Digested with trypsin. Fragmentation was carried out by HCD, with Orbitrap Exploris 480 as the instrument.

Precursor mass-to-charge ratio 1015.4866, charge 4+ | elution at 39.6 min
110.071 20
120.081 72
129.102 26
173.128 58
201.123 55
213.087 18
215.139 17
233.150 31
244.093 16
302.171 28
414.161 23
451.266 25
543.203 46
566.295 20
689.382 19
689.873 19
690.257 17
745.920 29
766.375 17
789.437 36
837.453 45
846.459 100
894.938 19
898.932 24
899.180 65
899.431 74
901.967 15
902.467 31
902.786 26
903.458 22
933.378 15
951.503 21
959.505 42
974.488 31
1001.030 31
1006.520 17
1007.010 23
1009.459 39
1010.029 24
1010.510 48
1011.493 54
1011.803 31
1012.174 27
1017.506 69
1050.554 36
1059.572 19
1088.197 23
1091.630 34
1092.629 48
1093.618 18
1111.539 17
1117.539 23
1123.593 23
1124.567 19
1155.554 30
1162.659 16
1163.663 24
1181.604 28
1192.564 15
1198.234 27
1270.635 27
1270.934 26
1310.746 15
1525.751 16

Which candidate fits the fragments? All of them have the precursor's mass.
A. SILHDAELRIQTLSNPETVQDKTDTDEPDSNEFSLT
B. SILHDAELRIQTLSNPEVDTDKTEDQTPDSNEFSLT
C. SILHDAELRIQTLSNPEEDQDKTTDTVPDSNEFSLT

Final answer: A, SILHDAELRIQTLSNPETVQDKTDTDEPDSNEFSLT. Compare the matched b and y ions: 19 for A, 16 for B and 15 for C.

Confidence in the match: very high
Fragment annotation: 233.150 [y2], 201.123 [b2], 451.266 [b4], 566.295 [b5], 766.375 [b7], 689.382 [b12++], 745.920 [b13++], 789.437 [b14++], 846.459 [b15++], 959.505 [b17++], 1010.029 [b18++], 1059.572 [b19++], 1123.593 [b20++], 902.467 [b24+++], 974.488 [b26+++], 1525.751 [b27++], 1017.506 [b27+++], 1088.197 [b29+++], 1198.234 [b32+++], 215.139 [y2-H2O], 302.171 [y3-H2O], 837.453 [b15-H2O++], 1001.030 [b18-H2O++], 1050.554 [b19-H2O++], 173.128 [a2], 213.087 [internal-PD], 244.093 [internal-QD], 414.161 [internal-PDSN], 543.203 [internal-PDSNE], 110.071 [H immonium], 120.081 [F immonium]